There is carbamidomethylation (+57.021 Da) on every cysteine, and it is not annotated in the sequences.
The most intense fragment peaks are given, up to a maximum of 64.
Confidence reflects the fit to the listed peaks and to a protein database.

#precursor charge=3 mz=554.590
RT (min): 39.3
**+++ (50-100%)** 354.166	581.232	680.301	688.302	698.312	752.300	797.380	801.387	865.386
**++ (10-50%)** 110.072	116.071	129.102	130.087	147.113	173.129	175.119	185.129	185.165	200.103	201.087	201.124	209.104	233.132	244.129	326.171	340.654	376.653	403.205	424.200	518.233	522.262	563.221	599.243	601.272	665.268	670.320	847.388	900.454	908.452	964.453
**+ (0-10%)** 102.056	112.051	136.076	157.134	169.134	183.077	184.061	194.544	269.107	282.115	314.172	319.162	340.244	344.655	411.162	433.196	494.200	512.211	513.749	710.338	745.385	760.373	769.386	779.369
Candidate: HASDTSVVLSM(+15.99)DNNR - 0.99
Formula: C65H108N22O27S | Bond coverage: 11 of 14 | From protein: Keratin, type II cytoskeletal 2 oral (KRT76, Q01546) | Protein positions: 332-346 | Measured neutral mass: 1660.748 Da
Assignments: imm H 110.072, int(LS-CO) 173.129, y1 175.119, int(LS) 201.124, b2 209.104, b7-H2O^2 340.654, y6-CH4SO^2 344.655, y6^2 376.653, y3 403.205, b4 411.162, y7^2 433.196, b5-H2O 494.200, b5 512.211, y4 518.233, b6-H2O 581.232, b6 599.243, y5-CH4SO 601.272, y5 665.268, a7 670.320, b7-H2O 680.301, y6-CH4SO 688.302, b7 698.312, y6 752.300, a8 769.386, b8-H2O 779.369, b8 797.380, y7-CH4SO 801.387, y7 865.386, y8-CH4SO 900.454, y8 964.453

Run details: The sample was prepared from Homo sapiens. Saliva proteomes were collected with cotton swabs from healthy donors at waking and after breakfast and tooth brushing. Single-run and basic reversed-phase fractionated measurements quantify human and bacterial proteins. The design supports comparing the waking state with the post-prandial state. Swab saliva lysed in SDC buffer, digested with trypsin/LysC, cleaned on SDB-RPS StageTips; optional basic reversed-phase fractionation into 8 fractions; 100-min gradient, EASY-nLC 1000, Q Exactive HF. Conditions of this sample: material: saliva; clinical group: healthy; fraction: 2. Peptides were fragmented with HCD.